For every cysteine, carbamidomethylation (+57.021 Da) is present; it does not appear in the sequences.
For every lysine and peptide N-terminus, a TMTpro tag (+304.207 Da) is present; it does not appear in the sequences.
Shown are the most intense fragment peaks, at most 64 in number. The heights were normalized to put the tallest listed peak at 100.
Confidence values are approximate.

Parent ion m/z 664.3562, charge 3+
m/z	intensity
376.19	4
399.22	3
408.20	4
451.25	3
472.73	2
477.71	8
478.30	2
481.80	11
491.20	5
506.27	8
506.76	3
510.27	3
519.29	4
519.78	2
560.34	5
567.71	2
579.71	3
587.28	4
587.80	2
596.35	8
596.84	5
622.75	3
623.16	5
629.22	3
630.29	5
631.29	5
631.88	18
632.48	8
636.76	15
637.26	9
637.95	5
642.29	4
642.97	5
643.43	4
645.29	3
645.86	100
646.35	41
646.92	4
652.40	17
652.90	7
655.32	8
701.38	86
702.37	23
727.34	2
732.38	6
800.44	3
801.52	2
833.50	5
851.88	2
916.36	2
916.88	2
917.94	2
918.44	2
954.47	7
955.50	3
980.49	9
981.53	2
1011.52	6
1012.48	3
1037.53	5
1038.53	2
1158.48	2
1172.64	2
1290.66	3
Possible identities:
* AAIATTM[+15.9949]GPGVPLDSNR	high, 99%
Mods: oxidation on M7
Calculated mass: 1990.0478 Da
Precursor mass error: -0.5 ppm
Intensity explained: 62%
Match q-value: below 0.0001
Source protein: Large ribosomal subunit protein uL1 (rplA, A0A291QDL4)
Residues: 211-227
Observed mass: 1990.047 Da
Ions assigned:
- y9^2, 477.71
- y4, 491.20
- y10^2, 506.27
- b8-H2O^2, 510.27
- b8^2, 519.29
- b3, 560.34
- y11^2, 579.71
- b10^2, 596.35
- y12^2, 630.29
- b4, 631.29
- b11-H2O^2, 636.76
- b11^2, 645.86
- y6, 701.38
- y6+i, 702.37
- b5, 732.38
- y7, 800.44
- y7+i, 801.52
- b6, 833.50
- y9, 954.47
- y9+i, 955.50
- b7, 980.49
- b7+i, 981.53
- y10, 1011.52
- y10+i, 1012.48
- b8, 1037.53
- b8+i, 1038.53
- y11, 1158.48
- b11, 1290.66

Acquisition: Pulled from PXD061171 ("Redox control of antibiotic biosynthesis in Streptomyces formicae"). Organism(s): Streptomyces formicae. The sample: material: whole-cell biomass; medium: SFM agar; time: 5 days growth. Digestion enzyme: trypsin. MS instrument: Orbitrap Eclipse | fragmentation: CID. Fragment m/z values are accurate only to about 0.5.